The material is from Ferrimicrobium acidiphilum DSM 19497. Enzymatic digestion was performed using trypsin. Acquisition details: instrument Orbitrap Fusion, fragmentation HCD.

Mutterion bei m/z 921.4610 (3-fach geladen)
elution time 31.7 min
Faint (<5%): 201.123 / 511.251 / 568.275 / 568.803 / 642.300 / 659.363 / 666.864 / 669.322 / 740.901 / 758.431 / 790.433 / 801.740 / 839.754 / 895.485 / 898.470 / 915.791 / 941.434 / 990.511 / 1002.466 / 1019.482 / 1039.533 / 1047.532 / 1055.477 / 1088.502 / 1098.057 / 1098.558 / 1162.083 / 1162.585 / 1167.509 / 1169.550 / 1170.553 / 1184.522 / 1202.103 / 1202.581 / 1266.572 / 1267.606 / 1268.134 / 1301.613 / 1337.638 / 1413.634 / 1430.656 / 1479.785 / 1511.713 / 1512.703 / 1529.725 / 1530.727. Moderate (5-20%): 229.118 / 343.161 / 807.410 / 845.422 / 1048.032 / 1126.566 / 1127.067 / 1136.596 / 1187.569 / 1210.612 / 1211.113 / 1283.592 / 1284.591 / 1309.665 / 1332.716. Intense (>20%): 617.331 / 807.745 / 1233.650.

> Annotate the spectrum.
| m/z | ion |
|---|---|
| 659.363 | y6 |
| 758.431 | y7 +V |
| 895.485 | y8 +H |
| 1136.596 | y11 +PSG |
| 568.803 | y11²⁺ |
| 1233.650 | y12 +P |
| 617.331 | y12²⁺ |
| 1332.716 | y13 +V |
| 666.864 | y13²⁺ |
| 1479.785 | y14 +F |
| 990.511 | y19²⁺ |
| 1047.532 | y20²⁺ +N |
| 1098.057 | y21²⁺ +T |
| 1126.566 | y22²⁺ +G |
| 1162.083 | y23²⁺ +A |
| 1210.612 | y24²⁺ +P |
| 807.410 | y24³⁺ |
| 845.422 | y25³⁺ +N |
| 229.118 | b2 +VE |
| 343.161 | b3 +N |
| 511.251 | b5 +PA |
| 568.275 | b6 +G |
| 669.322 | b7 +T |
| 1055.477 | b11 |
| 1184.522 | b12 +E |
| 1283.592 | b13 +V |
| 1430.656 | b14 +F |
| 1529.725 | b15 +V |
| 1202.103 | y24-NH3²⁺ |
| 1266.572 | b13-NH3 |
| 1413.634 | b14-NH3 |
| 1511.713 | b15-H2O |
| 1512.703 | b15-NH3 |
| 201.123 | a2 |
| 915.791 | precursor-NH3³⁺ |
| 807.745 | y24³⁺ isotope |
| 1048.032 | y20²⁺ isotope |
| 1098.558 | y21²⁺ isotope |
| 1127.067 | y22²⁺ isotope |
| 1162.585 | y23²⁺ isotope |
| 1211.113 | y24²⁺ isotope |
| 1284.591 | b13 isotope |
| 1530.727 | b15 isotope |

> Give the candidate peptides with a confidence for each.
* VENPAGTNGQSEVFVPPSGHVAGVWAR [firm, 99%]